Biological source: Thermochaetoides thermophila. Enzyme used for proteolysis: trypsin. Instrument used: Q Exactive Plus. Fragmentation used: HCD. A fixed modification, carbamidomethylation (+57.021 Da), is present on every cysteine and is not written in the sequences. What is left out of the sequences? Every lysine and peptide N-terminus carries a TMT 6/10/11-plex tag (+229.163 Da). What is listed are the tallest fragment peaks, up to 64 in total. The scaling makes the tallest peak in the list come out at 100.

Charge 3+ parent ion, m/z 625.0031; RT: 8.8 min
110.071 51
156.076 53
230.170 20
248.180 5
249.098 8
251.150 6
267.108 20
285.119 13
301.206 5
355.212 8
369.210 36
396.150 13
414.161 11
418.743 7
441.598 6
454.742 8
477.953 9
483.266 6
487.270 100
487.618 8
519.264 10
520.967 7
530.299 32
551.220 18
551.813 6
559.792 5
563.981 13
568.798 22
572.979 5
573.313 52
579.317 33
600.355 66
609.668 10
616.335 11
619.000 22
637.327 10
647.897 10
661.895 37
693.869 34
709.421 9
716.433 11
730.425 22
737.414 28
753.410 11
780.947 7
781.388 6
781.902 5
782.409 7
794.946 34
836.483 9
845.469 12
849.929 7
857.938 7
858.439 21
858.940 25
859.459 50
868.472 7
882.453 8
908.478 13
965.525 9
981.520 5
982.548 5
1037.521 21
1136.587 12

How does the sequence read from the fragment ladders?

The precursor, m/z 625.0031 with charge state 3+, has neutral mass 1871.987 Da.

The y series goes from the C-terminus, and its starting value is water plus a proton (19.018):
y1 156.076: +137.058 = H
y2 285.119: +129.043 = E
y3 414.161: +129.042 = E
y4 551.220: +137.059 = H
y5 908.478: +357.258 = K(+229.16)
y6 1037.521: +129.043 = E
y7 1136.587: +99.066 = V
Final y -> MH+: 736.41 = a gap, left open

b ions, from the N-terminus, starting at a proton (1.007):
b1 301.206: +300.199 = A with the terminal +229.16
b? 487.270: +186.064 = possibly W, or A + D, or E + G (order not shown)
b? 600.355: +113.085 = L/I
b? 737.414: +137.059 = H
b? 836.483: +99.069 = V
b? 965.525: +129.042 = E

Combined: A<186.064>LHVEKHEEH. These steps give only the mass of each gap. Mass does not tell L from I, so L stands for either.

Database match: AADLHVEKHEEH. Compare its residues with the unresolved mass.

186.064 Da is AD, whose residues add up to 186.064.
Calculated mass 1871.990 Da; observed 1871.987 Da.

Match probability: 0.99
Labelled peaks:
  487.270 b3
  600.355 b4
  156.076 y1
  110.071 Imm-H
  859.459 b11++
  661.895 b8++
  369.210 b5++
  693.869 y9++
  794.946 b10++
  737.414 b5
  568.798 y7++
  730.425 b9++
  619.000 prec-H2O+++
  1037.521 y6
  267.108 y2-H2O
  230.170 tag ion
  551.220 y4
  285.119 y2
  908.478 y5
  396.150 y3-H2O
  1136.587 y7
  414.161 y3
  753.410 internal-EKHE
  637.327 y8++
  519.264 y6++
  709.421 a5
  965.525 b7
  836.483 b6
  454.742 y5++
  418.743 b6++
  483.266 b7++
  251.150 internal-LH
  301.206 b1
  559.792 y7-H2O++